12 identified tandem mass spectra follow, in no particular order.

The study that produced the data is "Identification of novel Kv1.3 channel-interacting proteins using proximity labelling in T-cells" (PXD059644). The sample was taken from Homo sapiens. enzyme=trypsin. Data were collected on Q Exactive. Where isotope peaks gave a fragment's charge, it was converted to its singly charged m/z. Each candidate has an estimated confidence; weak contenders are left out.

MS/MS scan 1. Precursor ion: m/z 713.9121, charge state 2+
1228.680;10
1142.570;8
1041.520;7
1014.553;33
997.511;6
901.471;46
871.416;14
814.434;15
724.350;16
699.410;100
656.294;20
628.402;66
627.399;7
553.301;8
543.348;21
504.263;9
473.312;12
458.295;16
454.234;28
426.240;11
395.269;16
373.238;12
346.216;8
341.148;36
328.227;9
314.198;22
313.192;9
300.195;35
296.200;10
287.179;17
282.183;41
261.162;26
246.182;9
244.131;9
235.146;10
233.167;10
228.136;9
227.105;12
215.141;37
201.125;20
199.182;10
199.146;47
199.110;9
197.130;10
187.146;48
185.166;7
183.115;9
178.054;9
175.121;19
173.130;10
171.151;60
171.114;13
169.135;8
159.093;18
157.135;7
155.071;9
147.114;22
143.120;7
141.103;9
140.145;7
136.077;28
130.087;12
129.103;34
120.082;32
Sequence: VVTLLSDPENIVK, almost certain
Formula: C64H111N15O21
Explained intensity: 46%
Observed mass: 1425.810 Da
Assignments: y1 at 147.114; y2 at 246.182; y4 at 473.312; y6 at 699.410; y7 at 814.434; y8 at 901.471; y9 at 1014.553; y11 at 1228.680; b2 at 199.146; b3 at 300.195; y1-H2O at 129.103; y1-NH3 at 130.087; b3-H2O at 282.183; b4-H2O at 395.269; a2 at 171.151; int. TLL at 328.227; int. PEN at 341.148; int. PENI at 454.234; int. PENIV at 553.301

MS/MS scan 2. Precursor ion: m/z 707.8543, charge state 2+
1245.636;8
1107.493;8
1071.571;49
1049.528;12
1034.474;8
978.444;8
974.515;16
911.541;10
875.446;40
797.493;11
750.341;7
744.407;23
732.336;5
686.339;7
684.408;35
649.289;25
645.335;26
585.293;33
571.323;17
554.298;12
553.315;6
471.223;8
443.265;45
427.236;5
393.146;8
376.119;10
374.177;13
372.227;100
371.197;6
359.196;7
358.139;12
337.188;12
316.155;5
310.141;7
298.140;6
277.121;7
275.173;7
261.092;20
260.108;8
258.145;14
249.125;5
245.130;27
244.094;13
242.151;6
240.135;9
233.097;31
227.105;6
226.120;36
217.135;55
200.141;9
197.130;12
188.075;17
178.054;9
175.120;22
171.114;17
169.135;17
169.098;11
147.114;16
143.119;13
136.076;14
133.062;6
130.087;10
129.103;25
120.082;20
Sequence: MEDQNIIQAPQK, almost certain
Formula: C59H99N17O21S
Explained intensity: 36%
Observed mass: 1413.694 Da
Assignments: y1 at 147.114; y2 at 275.173; y3 at 372.227; y4 at 443.265; y5 at 571.323; y6 at 684.408; y7 at 797.493; y8 at 911.541; b2 at 261.092; b3 at 376.119; y1-H2O at 129.103; y1-NH3 at 130.087; y2-NH3 at 258.145; y5-NH3 at 554.298; a2 at 233.097; int. DQN at 358.139; int. DQNI at 471.223

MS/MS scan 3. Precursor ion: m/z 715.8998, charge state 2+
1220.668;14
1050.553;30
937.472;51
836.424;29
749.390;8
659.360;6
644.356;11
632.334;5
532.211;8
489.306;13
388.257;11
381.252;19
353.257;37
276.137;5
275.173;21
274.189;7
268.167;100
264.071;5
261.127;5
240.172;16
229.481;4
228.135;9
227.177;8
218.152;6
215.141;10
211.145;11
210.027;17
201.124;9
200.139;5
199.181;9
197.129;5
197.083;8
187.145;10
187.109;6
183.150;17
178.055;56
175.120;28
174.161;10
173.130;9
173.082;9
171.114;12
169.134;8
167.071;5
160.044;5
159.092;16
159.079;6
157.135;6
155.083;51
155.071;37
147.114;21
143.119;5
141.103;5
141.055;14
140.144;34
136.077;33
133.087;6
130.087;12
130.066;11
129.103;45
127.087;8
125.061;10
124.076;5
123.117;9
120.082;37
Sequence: LPGLITSMETIGAK, almost certain
Formula: C63H111N15O20S
Explained intensity: 46%
Observed mass: 1429.785 Da
Assignments: y1 at 147.114; y2 at 218.152; y3 at 275.173; y4 at 388.257; y5 at 489.306; y7 at 749.390; y8 at 836.424; y9 at 937.472; y10 at 1050.553; y12 at 1220.668; y13 2+ at 659.360; b2 at 211.145; b3 at 268.167; b4 at 381.252; y1-H2O at 129.103; y1-NH3 at 130.087; y2-H2O at 200.139; y2-NH3 at 201.124; a2 at 183.150; a3 at 240.172; a4 at 353.257

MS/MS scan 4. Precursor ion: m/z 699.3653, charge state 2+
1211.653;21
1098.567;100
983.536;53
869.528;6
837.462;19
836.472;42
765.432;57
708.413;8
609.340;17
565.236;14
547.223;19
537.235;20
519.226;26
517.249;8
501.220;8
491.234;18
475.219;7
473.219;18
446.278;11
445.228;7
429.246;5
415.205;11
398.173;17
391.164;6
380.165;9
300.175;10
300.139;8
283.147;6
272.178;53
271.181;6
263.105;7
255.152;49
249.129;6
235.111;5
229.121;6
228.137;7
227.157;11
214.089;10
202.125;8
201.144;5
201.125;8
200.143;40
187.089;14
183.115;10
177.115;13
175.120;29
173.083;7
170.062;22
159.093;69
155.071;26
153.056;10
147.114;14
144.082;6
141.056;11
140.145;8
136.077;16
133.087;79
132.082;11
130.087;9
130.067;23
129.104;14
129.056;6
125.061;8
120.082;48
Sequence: WLDFAGVYSALR, almost certain
Formula: C67H96N16O17
Explained intensity: 49%
Observed mass: 1396.716 Da
Assignments: y1 at 175.120; y4 at 446.278; y5 at 609.340; y6 at 708.413; y7 at 765.432; y8 at 836.472; y9 at 983.536; y10 at 1098.567; y11 at 1211.653; b2 at 300.175; b3 at 415.205; y2-NH3 at 271.181; y4-NH3 at 429.246; a2 at 272.178; int. LD-CO at 201.125; int. AGV at 228.137; int. LD at 229.121; int. DF-CO at 235.111; int. DF at 263.105; int. DFAG at 391.164; immonium F at 120.082; immonium Y at 136.077; immonium W at 159.093

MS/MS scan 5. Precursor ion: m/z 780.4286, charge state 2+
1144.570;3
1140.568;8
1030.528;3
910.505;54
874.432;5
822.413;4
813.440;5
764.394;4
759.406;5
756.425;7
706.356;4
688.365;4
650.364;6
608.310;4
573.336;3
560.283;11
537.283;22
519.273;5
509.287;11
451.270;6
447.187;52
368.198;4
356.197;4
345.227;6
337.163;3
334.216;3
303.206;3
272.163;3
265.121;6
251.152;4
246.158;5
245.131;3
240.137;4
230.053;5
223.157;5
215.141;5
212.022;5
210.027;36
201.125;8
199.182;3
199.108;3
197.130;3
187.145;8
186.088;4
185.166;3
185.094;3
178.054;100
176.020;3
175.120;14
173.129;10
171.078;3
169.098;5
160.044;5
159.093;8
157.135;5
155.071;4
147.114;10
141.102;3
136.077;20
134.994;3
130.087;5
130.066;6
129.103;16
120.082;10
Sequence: SLAQHIPGPGGIEGVK, almost certain
Formula: C69H114N20O21
Explained intensity: 28%
Observed mass: 1558.843 Da
Assignments: y1 at 147.114; y3 at 303.206; y8 at 756.425; y10 at 910.505; b2 at 201.125; b3 at 272.163; b5 at 537.283; b6 at 650.364; y1-H2O at 129.103; y1-NH3 at 130.087; b5-H2O at 519.273; a2 at 173.129; a5 at 509.287; int. AQH at 337.163

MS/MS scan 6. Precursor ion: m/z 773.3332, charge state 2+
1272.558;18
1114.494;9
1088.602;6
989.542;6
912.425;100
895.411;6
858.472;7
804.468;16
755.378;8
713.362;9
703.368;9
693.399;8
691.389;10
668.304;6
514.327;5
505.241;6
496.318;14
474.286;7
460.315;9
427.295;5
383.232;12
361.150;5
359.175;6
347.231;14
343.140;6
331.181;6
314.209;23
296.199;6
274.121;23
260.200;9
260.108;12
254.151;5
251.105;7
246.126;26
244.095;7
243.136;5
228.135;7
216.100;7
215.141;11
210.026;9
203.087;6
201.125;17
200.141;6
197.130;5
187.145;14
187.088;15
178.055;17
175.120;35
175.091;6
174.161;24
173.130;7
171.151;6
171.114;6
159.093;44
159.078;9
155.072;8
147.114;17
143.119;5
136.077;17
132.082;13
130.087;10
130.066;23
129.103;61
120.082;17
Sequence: SWSASDPFYTNDR, almost certain
Formula: C68H92N18O24
Explained intensity: 37%
Observed mass: 1544.652 Da
Assignments: y1 at 175.120; y4 at 505.241; y5 at 668.304; y7 at 912.425; y9 at 1114.494; y11 at 1272.558; b2 at 274.121; b3 at 361.150; y7-NH3 at 895.411; b3-H2O at 343.140; a2 at 246.126; immonium F at 120.082; immonium Y at 136.077; immonium W at 159.093

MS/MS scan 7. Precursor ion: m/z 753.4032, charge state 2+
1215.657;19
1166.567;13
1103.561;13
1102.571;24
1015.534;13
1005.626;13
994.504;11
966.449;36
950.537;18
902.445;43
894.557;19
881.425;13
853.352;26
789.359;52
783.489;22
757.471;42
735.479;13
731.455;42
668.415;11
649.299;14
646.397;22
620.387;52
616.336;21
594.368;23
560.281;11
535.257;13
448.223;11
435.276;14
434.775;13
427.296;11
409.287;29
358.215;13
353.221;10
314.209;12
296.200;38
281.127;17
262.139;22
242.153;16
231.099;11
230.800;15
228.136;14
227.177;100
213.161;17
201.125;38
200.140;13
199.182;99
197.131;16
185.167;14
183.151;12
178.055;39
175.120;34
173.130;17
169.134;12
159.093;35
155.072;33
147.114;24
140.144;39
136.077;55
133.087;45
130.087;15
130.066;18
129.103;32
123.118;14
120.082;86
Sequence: LLLSILGM[+15.9949]NSWDK, almost certain
Formula: C68H112N16O20S
Explained intensity: 39%
Observed mass: 1504.792 Da
Assignments: y1 at 147.114; y2 at 262.139; y3 at 448.223; y4 at 535.257; y5 at 649.299; y7 at 853.352; y8 at 966.449; y10 at 1166.567; b2 at 227.177; b4 at 427.296; y1-H2O at 129.103; y1-NH3 at 130.087; y7-CH4SO at 789.359; y8-CH4SO at 902.445; y9-CH4SO at 1015.534; b4-H2O at 409.287; a2 at 199.182; int. LLS-H2O at 296.200; int. LLS at 314.209; immonium W at 159.093

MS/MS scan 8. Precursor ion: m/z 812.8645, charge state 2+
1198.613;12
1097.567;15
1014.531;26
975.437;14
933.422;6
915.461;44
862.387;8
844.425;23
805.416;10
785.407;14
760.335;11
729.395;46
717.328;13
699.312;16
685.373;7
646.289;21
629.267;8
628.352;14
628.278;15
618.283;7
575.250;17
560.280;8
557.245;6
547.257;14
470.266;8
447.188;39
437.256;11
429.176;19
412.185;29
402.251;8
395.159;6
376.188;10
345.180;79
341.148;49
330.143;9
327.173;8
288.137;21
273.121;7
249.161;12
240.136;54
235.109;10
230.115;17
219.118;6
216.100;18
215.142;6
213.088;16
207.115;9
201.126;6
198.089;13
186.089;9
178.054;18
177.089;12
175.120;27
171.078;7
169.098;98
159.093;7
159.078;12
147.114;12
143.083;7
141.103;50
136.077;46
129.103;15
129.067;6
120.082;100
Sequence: ASFPDQAYANSQPAAS, highly likely
Formula: C70H101N19O26
Explained intensity: 43%
Observed mass: 1623.714 Da
Assignments: y2 at 177.089; y4 at 345.180; b2 at 159.078; b6 at 646.289; b7 at 717.328; y3-H2O at 230.115; y4-H2O at 327.173; b3-H2O at 288.137; b6-H2O at 628.278; b6-NH3 at 629.267; b7-H2O at 699.312; b8-H2O at 862.387; b9-H2O at 933.422; int. PAA at 240.136; int. ANS at 273.121; int. NSQ at 330.143; int. PDQ at 341.148; int. PDQA at 412.185; int. PDQAY at 575.250; immonium F at 120.082; immonium Y at 136.077

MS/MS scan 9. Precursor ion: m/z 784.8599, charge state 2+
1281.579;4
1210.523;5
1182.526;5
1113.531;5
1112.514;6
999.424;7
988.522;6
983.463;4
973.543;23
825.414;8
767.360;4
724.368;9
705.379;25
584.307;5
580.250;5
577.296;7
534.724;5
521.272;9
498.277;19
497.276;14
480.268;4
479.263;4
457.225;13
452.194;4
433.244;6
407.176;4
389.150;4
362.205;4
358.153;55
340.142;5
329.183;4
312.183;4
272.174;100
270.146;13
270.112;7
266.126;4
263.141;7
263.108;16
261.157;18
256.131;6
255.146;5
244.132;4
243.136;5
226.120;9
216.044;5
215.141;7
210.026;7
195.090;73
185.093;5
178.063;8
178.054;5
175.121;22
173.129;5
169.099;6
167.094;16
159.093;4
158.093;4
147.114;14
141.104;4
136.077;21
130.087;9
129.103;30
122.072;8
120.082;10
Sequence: GHYVLC[+57.0215]DFGSATNK, almost certain
Formula: C68H101N19O22S
Explained intensity: 42%
Observed mass: 1567.705 Da
Assignments: y1 at 147.114; y2 at 261.157; y3 at 362.205; y4 at 433.244; y6 at 577.296; y7 at 724.368; y9 at 999.424; y10 at 1112.514; b2 at 195.090; b3 at 358.153; b4 at 457.225; y1-H2O at 129.103; y1-NH3 at 130.087; y2-NH3 at 244.132; b3-H2O at 340.142; a2 at 167.094; int. LC[+57.0215]D at 389.150; immonium F at 120.082; immonium Y at 136.077

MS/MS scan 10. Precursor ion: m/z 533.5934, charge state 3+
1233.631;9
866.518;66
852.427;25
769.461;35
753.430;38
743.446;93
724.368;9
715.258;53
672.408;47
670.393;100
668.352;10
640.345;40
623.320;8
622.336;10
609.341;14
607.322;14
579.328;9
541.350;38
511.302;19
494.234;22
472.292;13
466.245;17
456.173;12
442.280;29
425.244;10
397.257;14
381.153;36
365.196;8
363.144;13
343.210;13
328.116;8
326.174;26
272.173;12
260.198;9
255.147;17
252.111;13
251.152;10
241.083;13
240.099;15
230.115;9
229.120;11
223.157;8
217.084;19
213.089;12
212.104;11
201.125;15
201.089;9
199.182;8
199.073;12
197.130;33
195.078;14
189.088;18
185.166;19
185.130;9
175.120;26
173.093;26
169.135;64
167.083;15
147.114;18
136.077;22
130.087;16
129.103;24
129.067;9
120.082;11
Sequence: QESEGSDLLENHIK, almost certain
Formula: C66H107N19O27
Explained intensity: 32%
Observed mass: 1597.758 Da
Assignments: y1 at 147.114; y2 at 260.198; y3 at 397.257; y4 at 511.302; y5 at 640.345; y6 at 753.430; y7 at 866.518; y1-H2O at 129.103; y1-NH3 at 130.087; y5-H2O at 622.336; y5-NH3 at 623.320; y7-NH3 2+ at 425.244; b2-H2O at 240.099; b2-NH3 at 241.083; b3-NH3 at 328.116; b4-H2O at 456.173; b7-H2O at 715.258; a2 at 230.115; int. ENH-H2O at 363.144; int. NHI at 365.196; int. ENH at 381.153

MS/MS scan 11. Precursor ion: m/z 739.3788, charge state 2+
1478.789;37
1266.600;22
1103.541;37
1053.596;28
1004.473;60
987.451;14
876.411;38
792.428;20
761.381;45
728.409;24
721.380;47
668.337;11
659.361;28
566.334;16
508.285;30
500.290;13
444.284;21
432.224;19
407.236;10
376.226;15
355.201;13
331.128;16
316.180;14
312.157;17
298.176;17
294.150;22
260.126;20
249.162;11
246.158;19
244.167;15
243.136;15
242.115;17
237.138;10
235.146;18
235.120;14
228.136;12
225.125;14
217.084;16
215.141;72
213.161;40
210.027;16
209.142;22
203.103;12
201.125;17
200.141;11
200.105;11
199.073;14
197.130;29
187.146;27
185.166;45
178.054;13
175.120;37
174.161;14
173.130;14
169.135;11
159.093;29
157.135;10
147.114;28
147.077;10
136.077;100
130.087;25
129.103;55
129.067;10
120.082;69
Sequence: ELSENINAVTLM[+15.9949]K, almost certain
Formula: C62H108N16O23S
Explained intensity: 21%
Observed mass: 1476.743 Da
Assignments: y1 at 147.114; y2 at 294.150; y3 at 407.236; y4 at 508.285; y7 at 792.428; b2 at 243.136; y1-H2O at 129.103; y1-NH3 at 130.087; y4-CH4SO at 444.284; b2-H2O at 225.125; b3-H2O at 312.157; a2 at 215.141

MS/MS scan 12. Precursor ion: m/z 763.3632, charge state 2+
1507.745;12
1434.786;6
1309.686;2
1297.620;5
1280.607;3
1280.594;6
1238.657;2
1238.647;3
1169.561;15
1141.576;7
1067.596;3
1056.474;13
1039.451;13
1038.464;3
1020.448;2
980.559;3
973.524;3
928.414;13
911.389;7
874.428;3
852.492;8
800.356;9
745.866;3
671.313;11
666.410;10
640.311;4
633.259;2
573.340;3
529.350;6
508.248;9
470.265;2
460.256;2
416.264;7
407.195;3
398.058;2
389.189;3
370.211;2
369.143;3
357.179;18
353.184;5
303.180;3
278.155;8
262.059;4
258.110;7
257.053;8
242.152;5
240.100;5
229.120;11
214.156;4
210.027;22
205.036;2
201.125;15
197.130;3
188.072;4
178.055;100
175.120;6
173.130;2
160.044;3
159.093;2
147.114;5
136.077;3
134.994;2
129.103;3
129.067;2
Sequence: VEQLQQEYTEMK, almost certain
Formula: C65H104N16O24S
Explained intensity: 39%
Observed mass: 1524.712 Da
Assignments: y1 at 147.114; y2 at 278.155; y3 at 407.195; y4 at 508.248; y5 at 671.313; y6 at 800.356; y7 at 928.414; y8 at 1056.474; y9 at 1169.561; y10 at 1297.620; b2 at 229.120; b3 at 357.179; b4 at 470.265; y1-H2O at 129.103; y3-H2O at 389.189; y7-NH3 at 911.389; y8-H2O at 1038.464; y8-NH3 at 1039.451; y10-NH3 at 1280.594; y10-H2O 2+ at 640.311; a2 at 201.125; int. QLQ at 370.211; immonium Y at 136.077